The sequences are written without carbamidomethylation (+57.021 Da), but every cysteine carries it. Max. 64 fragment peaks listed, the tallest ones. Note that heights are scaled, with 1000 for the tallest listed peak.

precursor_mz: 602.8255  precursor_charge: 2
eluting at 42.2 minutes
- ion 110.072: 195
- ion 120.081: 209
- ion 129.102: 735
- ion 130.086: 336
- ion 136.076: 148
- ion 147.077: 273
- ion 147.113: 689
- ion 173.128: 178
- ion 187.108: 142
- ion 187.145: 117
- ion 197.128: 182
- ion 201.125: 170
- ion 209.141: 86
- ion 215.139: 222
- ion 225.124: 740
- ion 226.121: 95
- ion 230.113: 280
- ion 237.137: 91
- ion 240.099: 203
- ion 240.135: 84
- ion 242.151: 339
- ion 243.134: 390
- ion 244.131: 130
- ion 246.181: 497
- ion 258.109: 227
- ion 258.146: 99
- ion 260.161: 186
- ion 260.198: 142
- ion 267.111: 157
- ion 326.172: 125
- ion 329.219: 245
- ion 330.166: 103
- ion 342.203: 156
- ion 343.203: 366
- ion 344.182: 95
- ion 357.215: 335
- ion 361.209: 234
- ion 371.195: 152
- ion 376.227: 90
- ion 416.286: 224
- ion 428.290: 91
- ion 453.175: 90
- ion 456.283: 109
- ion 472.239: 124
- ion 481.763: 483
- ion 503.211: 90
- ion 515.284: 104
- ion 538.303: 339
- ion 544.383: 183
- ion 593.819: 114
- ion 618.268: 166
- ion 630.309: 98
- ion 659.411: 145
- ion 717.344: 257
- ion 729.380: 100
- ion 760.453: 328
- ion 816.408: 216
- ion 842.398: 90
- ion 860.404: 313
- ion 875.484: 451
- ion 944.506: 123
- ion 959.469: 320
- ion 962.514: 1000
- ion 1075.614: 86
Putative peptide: (ac)-SLSDTDKAVVK - 99%
PTMs: acetylation on the N-terminus
Molecular formula: C51H89N13O20
Calculated monoisotopic mass: 1203.6347 Da
Mass error: +1.5 ppm
Intensity explained: 56%
Cleavages seen: 10 of 10
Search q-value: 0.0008
From protein: Hemoglobin subunit alpha (hbaa1, Q90487)
Location: 2-12
Organism: Danio rerio
Matched peaks: y1-H2O 129.102 | y1-NH3 130.086 | y1 147.113 | int(LS-CO) 173.128 | int(LS) 201.125 | a2 215.139 | b2-H2O 225.124 | b2 243.134 | int(DK) 244.131 | y2 246.181 | b3 330.166 | y4 416.286 | y9++ 481.763 | y10++ 538.303 | y5 544.383 | precursor-H2O++ 593.819 | y6 659.411 | y7 760.453 | b8-H2O 842.398 | b8 860.404 | y8 875.484 | y9-H2O 944.506 | b9 959.469 | y9 962.514

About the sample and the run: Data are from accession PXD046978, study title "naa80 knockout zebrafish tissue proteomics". Sample species: Danio rerio. Sample details: material: gut; genotype: wild type. The proteins had been digested by trypsin. Note that the data were acquired on Orbitrap Exploris 480 with HCD fragmentation.